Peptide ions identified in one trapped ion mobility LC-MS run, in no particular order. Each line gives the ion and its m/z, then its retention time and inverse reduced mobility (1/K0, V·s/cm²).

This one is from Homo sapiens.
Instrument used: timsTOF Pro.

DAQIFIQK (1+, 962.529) RT 41.0 min; 1/K0 = 1.154
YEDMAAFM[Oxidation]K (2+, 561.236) RT 38.7 min; 1/K0 = 0.893
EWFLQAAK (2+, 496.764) RT 55.7 min; 1/K0 = 0.857
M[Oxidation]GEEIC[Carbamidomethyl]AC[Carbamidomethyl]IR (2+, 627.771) RT 36.2 min; 1/K0 = 0.933
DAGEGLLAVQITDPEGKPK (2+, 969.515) RT 62.1 min; 1/K0 = 1.282
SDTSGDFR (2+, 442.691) RT 14.0 min; 1/K0 = 0.768
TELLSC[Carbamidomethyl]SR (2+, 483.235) RT 27.3 min; 1/K0 = 0.846
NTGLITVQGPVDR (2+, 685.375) RT 49.0 min; 1/K0 = 0.961
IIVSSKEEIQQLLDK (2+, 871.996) RT 46.7 min; 1/K0 = 1.107
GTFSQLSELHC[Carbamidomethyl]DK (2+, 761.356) RT 40.8 min; 1/K0 = 1.055
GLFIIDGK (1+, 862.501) RT 60.1 min; 1/K0 = 1.190
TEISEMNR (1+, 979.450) RT 22.7 min; 1/K0 = 1.164
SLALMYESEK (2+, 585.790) RT 46.6 min; 1/K0 = 0.908
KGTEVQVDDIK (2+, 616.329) RT 26.3 min; 1/K0 = 0.944
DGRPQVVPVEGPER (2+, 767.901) RT 36.3 min; 1/K0 = 1.007
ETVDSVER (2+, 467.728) RT 18.5 min; 1/K0 = 0.814
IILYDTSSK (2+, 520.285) RT 39.2 min; 1/K0 = 0.859
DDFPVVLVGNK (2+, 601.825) RT 66.5 min; 1/K0 = 0.890
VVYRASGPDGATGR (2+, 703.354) RT 28.0 min; 1/K0 = 0.965
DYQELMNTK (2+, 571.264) RT 41.1 min; 1/K0 = 0.907
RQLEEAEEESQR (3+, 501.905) RT 18.1 min; 1/K0 = 0.813
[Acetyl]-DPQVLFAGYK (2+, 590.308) RT 14.7 min; 1/K0 = 0.902
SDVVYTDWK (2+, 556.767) RT 44.4 min; 1/K0 = 0.879
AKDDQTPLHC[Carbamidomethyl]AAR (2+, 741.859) RT 15.9 min; 1/K0 = 0.987
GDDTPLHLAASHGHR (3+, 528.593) RT 24.3 min; 1/K0 = 0.854
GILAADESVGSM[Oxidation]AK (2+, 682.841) RT 39.8 min; 1/K0 = 0.963
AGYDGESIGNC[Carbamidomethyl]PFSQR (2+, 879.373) RT 46.4 min; 1/K0 = 1.066
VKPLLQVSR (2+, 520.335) RT 31.7 min; 1/K0 = 0.882
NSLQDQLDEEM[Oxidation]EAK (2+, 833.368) RT 41.0 min; 1/K0 = 1.065
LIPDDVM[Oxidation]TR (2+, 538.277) RT 36.1 min; 1/K0 = 0.881
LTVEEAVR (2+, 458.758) RT 34.3 min; 1/K0 = 0.828
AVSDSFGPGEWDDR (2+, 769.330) RT 52.8 min; 1/K0 = 1.007